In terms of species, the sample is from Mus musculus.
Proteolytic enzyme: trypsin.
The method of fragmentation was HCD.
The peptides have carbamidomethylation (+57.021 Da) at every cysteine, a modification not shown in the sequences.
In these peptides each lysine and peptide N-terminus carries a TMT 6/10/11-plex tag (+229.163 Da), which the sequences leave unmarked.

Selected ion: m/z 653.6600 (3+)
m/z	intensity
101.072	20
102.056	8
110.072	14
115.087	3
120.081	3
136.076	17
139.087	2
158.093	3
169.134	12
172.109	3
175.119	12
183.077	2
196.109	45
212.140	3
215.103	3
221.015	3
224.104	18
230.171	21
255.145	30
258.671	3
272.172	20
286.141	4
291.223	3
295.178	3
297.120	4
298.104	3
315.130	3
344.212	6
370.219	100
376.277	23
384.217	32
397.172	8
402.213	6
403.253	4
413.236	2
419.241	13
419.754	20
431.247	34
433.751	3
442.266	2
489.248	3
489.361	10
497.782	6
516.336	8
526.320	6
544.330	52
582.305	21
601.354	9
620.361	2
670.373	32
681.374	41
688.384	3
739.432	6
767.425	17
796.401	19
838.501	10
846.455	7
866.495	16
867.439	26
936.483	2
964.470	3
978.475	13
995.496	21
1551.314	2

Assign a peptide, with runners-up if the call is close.
NSLGS(+79.97)PVQADVYFPR
Assignment confidence: firm

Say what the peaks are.
  101.07 imm. Q
  120.08 imm. F
  136.08 imm. Y
  158.09 y1-NH3
  175.12 y1
  215.10 internal-DV
  230.17 intact tag
  255.15 y2-NH3
  272.17 y2
  286.14 internal-ADV
  315.13 internal-QAD
  344.21 b1
  402.21 y3-NH3
  403.25 a2
  413.24 b2-H2O
  419.24 y3
  431.25 b2
  489.25 y8-H2O 2+
  516.34 a3
  526.32 b3-H2O
  544.33 b3
  582.31 y4
  601.35 b4
  670.37 b5-H3PO4
  681.37 y5
  767.43 b6-H3PO4
  796.40 y6
  866.50 b7-H3PO4
  867.44 y7
  936.48 a7
  964.47 b7
  978.48 y8-NH3
  995.50 y8

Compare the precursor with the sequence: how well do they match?
theoretical_mz=653.6573; error=+4.1 ppm.

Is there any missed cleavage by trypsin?
None present.

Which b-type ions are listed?
b1, b2, b3, b4 and b7.